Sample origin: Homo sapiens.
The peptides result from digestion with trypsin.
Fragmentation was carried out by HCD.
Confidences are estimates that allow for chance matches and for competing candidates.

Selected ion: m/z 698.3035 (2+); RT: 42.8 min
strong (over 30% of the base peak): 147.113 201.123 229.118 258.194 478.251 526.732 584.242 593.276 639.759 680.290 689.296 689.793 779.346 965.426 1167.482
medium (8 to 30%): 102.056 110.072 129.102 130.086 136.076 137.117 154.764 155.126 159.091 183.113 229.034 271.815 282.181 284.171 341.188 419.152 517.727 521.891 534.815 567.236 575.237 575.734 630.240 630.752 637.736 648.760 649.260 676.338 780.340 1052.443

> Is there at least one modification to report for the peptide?
Yes; deamidation on N3.

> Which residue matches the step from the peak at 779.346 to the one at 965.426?
Here the gap is 186.080, a match for tryptophan (W) with its residue mass of 186.079.

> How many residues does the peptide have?
Residue count: 12.

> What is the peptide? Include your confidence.
VEN[Deamidated]SWGEDHGHK (confidence 99%)

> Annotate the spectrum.
102.06 imm E, 110.07 imm H, 129.10 y1-H2O+, 130.09 y1-NH3+, 147.11 y1+, 159.09 imm W, 201.12 a2+, 229.12 b2+, 284.17 y2+, 341.19 y3+, 478.25 y4+, 517.73 y9-H2O++, 526.73 y9++, 575.24 y10-H2O++, 575.73 y10-NH3++, 584.24 y10++, 593.28 y5+, 639.76 y11-H2O++, 648.76 y11++, 649.26 y11++ isotope, 689.30 precursor-H2O++, 689.79 precursor-NH3++, 779.35 y7+, 965.43 y8+, 1052.44 y9+, 1167.48 y10+